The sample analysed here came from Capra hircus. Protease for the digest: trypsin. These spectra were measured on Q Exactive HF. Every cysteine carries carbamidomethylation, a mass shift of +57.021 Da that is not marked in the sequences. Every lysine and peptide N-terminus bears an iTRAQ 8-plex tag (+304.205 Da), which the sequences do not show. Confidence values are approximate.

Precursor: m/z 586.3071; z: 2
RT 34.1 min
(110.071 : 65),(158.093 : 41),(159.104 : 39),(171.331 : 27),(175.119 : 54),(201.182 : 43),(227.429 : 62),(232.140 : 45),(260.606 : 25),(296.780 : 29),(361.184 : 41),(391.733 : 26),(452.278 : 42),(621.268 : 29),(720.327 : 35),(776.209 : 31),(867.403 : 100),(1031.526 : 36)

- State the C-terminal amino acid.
  Residue: arginine (R).

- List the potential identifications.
  1. FVMEEGR 0.99

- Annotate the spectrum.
  - 175.119: y1
- 232.140: y2
- 361.184: y3
- 621.268: y5
- 720.327: y6
- 452.278: b1
- 158.093: y1-17

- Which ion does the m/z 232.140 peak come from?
  The signal at m/z 232.140 is annotated y2: the last 2 residues (GR), charge 1+.

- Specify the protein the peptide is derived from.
  Fructose-1,6-bisphosphatase 1 (A0A8C2P4G5), residues 17 to 23; it is shared, with other genes numbering 7.

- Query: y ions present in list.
  y1, y2, y3, y5 and y6.

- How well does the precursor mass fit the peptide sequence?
  Against the calculated m/z of 586.3078, the error is -1.2 ppm.